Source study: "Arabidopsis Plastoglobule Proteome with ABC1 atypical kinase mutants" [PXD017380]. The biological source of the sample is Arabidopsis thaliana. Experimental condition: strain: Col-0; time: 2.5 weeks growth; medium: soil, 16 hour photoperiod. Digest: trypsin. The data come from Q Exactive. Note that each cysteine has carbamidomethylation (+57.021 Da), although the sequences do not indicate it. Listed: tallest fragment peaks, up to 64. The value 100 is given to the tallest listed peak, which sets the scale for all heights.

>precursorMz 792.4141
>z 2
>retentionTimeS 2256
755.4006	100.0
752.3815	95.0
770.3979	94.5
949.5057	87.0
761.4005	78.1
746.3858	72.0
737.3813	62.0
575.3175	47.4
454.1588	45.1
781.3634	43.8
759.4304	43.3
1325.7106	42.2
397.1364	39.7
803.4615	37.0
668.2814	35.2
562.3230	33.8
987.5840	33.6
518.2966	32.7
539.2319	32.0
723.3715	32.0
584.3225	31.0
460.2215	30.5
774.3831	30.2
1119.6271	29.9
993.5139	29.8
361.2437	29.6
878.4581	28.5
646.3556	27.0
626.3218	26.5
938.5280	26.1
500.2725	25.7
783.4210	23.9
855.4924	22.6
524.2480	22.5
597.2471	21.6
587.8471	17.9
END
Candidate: SAVDSIALLQSNLTK with an aluminium ion in place of three protons (+23.958 Da) (unlocalised) (0.40)
Interpreted peaks:
ion	m/z
b8+	781.3634
b4+	397.1364
y7+	803.4615
b7+	668.2814
y5+	562.3230
y9+	987.5840
y3+	361.2437
p-H2O++	783.4210
b6+	597.2471